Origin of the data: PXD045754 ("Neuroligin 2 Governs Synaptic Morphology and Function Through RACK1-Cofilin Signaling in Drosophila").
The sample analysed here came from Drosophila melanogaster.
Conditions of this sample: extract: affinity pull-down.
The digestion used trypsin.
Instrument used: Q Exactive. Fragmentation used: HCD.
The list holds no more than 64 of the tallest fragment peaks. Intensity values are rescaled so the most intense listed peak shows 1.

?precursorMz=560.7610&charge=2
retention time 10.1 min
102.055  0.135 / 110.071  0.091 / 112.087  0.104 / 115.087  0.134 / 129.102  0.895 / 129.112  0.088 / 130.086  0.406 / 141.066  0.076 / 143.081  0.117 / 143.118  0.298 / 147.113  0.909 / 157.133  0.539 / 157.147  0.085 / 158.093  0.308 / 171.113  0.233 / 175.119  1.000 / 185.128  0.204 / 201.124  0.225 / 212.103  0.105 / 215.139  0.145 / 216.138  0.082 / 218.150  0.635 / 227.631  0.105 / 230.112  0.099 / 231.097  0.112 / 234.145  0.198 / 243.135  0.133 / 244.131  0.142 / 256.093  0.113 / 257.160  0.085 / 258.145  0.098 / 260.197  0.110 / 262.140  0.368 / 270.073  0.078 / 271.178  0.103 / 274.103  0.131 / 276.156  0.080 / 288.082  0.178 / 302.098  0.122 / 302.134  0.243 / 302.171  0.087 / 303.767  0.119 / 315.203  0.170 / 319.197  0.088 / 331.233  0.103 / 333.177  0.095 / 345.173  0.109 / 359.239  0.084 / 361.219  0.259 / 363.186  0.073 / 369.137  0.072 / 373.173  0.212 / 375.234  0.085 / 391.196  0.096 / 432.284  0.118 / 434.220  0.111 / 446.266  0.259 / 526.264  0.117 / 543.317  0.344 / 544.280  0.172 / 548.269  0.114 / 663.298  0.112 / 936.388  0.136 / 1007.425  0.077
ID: LAGSEDNAESK
Certainty: confident, 99%
Calculated mass: 1119.5044 Da; Precursor mass error: +2.7 ppm; Share of listed intensity explained: 34%; Backbone bonds with an ion: 8 of 10; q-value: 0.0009; Taxon: Drosophila melanogaster; Measured neutral mass: 1119.507 Da
Ions assigned:
| m/z | ion |
|---|---|
| 102.06 | imm. E |
| 129.10 | y1-18 |
| 130.09 | y1-17 |
| 147.11 | y1 |
| 157.13 | a2 |
| 185.13 | b2 |
| 234.15 | y2 |
| 256.09 | GSE-18 internal |
| 274.10 | GSE internal |
| 345.17 | y3-18 |
| 363.19 | y3 |
| 434.22 | y4 |
| 548.27 | y5 |
| 663.30 | y6 |
| 936.39 | y9 |
| 1007.43 | y10 |